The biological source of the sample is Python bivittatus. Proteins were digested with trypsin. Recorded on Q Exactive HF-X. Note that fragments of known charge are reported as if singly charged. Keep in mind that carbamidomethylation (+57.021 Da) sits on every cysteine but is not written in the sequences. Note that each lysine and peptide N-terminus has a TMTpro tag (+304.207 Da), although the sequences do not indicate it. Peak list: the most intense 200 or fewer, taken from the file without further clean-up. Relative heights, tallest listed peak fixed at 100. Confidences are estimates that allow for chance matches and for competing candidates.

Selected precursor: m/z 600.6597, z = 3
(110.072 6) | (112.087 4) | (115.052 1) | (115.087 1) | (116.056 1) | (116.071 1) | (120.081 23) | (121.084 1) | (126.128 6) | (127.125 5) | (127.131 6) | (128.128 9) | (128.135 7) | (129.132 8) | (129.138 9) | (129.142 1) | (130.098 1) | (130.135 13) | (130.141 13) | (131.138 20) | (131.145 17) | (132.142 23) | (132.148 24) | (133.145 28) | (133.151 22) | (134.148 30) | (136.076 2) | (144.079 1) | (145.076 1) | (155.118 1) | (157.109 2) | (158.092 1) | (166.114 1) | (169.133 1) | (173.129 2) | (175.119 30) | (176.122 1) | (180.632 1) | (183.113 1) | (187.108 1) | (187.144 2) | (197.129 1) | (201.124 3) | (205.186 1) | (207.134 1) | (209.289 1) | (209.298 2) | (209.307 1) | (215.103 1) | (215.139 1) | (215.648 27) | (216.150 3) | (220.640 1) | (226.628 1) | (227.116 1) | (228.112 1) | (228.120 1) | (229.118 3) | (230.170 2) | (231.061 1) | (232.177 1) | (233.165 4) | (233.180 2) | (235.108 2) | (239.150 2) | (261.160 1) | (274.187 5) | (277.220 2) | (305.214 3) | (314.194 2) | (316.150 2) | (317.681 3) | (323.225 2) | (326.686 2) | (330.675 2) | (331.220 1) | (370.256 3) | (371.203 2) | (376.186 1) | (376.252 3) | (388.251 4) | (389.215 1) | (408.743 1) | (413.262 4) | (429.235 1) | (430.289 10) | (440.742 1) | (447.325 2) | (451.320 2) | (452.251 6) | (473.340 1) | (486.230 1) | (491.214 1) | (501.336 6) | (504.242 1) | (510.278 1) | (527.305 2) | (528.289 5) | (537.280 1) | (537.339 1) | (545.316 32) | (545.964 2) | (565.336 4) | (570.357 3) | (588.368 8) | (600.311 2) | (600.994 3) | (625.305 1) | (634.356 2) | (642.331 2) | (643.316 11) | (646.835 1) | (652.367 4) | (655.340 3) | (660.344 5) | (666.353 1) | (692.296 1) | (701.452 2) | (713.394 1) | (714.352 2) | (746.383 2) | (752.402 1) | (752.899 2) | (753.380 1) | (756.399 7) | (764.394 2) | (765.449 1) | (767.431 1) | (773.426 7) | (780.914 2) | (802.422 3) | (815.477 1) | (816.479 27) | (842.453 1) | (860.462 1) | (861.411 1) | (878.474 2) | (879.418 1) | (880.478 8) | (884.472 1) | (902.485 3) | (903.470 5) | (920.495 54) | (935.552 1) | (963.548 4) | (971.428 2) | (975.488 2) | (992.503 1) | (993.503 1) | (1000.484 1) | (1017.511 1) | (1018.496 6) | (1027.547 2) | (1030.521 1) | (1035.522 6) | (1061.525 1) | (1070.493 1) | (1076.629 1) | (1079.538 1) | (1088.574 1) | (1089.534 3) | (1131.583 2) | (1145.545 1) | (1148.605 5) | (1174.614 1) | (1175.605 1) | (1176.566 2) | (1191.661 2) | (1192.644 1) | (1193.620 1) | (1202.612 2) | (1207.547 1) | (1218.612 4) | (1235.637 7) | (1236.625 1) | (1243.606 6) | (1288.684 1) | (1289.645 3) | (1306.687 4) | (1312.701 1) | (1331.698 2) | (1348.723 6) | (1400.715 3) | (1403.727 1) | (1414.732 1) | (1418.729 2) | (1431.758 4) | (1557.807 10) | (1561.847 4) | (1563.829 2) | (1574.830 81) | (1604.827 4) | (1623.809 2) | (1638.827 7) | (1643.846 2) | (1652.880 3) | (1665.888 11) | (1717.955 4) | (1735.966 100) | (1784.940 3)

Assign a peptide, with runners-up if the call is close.
M[+15.9949]LSLDFLDDVRR - very strong, 99%

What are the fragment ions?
{"920.50": "y7", "545.32": "y4", "134.15": "reporter ion", "175.12": "y1", "133.15": "reporter ion", "816.48": "b5-CH4SO", "215.65": "y3^2+", "132.15": "reporter ion", "120.08": "imm(F)", "132.14": "reporter ion", "133.15": "reporter ion", "131.14": "reporter ion", "131.15": "reporter ion", "130.14": "reporter ion", "130.14": "reporter ion", "643.32": "y5-NH3", "430.29": "y3", "128.13": "reporter ion", "129.14": "reporter ion", "880.48": "b5", "588.37": "b3-CH4SO", "129.13": "reporter ion", "756.40": "y6-NH3", "773.43": "y6", "1235.64": "y10", "128.14": "reporter ion", "1348.72": "y11", "501.34": "b2-CH4SO", "1035.52": "y8", "127.13": "reporter ion", "126.13": "reporter ion", "452.25": "b1", "1018.50": "y8-NH3", "127.13": "reporter ion", "660.34": "y5", "903.47": "y7-NH3", "1148.61": "y9", "528.29": "y4-NH3", "652.37": "b3", "112.09": "imm(R-NH3)", "963.55": "b6-CH4SO", "413.26": "y3-NH3", "233.17": "internal FL-CO", "1306.69": "b9-CH4SO", "1218.61": "y10-NH3", "1561.85": "b11-CH4SO", "565.34": "b2", "305.21": "tag ion", "216.15": "y3^2+ M+1", "201.12": "internal LS", "229.12": "internal LD", "902.49": "y7-H2O", "1191.66": "b8-CH4SO", "330.68": "y5^2+", "316.15": "internal SLD", "1131.58": "y9-NH3", "701.45": "b4-CH4SO", "1331.70": "y11-NH3", "642.33": "y5-H2O", "173.13": "internal LS-CO", "634.36": "b3-H2O", "1027.55": "b6", "314.19": "y2-NH3", "371.20": "internal DVR", "527.31": "y4-H2O", "157.11": "y1-H2O", "261.16": "internal FL", "1017.51": "y8-H2O", "491.21": "internal DFLD", "158.09": "y1-NH3", "331.22": "y2", "121.08": "imm(F) M+1", "537.34": "a2", "376.19": "internal LDF", "486.23": "internal DDVR", "765.45": "b4", "187.11": "internal DV-CO", "666.35": "y11-NH3^2+", "207.13": "y3-NH3^2+", "176.12": "y1 M+1", "429.24": "internal LSLD", "183.11": "internal LS-H2O", "166.11": "y2^2+", "1076.63": "b7-CH4SO", "231.06": "internal DD", "215.10": "internal DV", "129.14": "reporter ion"}

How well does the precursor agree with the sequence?
Error 0.0 ppm vs. calculated m/z 600.6597.